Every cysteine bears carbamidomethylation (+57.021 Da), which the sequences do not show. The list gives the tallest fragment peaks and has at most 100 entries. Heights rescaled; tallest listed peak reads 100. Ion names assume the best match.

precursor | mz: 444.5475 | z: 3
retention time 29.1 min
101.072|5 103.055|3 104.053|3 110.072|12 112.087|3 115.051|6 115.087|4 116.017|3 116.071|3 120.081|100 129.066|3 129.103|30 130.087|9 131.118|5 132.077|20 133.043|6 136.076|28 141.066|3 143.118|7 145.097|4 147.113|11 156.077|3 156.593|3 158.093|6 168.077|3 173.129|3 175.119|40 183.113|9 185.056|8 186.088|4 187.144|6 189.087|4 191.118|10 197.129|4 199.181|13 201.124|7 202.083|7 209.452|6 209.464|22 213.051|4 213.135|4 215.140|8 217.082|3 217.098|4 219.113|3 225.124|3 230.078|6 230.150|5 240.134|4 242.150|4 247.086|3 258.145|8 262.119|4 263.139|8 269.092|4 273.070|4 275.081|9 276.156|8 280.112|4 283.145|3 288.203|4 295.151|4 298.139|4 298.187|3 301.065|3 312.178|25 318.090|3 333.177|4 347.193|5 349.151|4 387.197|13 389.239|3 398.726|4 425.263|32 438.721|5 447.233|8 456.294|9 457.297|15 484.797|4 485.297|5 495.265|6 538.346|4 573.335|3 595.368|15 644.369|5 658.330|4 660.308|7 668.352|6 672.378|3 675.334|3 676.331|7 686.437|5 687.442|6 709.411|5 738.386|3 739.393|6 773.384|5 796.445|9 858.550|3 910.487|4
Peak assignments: immonium H 110.072, immonium R-NH3 112.087, immonium F 120.081, immonium C(cam) 133.043, y2^2 156.593, y1-NH3 158.093, y1 175.119, y3^2 213.135, a2 247.086, b2 275.081, y2-NH3 295.151, y5^2 298.187, y2 312.178, internal-FNS 349.151, y7^2 398.726, y3 425.263, y8-NH3^2 447.233, y4 538.346, y5 595.368, y6 709.411, y7 796.445, y8 910.487
Candidate: NCFNSNGLIHR (0.99)
Modifications: only the fixed ones; Mass error: +0.5 ppm; Matched intensity: 38%; Protein: Large ribosomal subunit protein eL28 (BOX15_Mlig017654g1, A0A267FQU9); Location: 39-49; Protein's organism: Macrostomum lignano; Measured neutral mass: 1330.621 Da; Order not shown by the fragments: N1-C2

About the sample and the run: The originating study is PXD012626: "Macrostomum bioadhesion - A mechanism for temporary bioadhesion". Taxonomy: Macrostomum lignano. Conditions of this sample: strain: DV1; material: tail tissue; extract: deglycosylated. Digestion of the proteins employed trypsin. How were the spectra acquired? On Q Exactive, using HCD.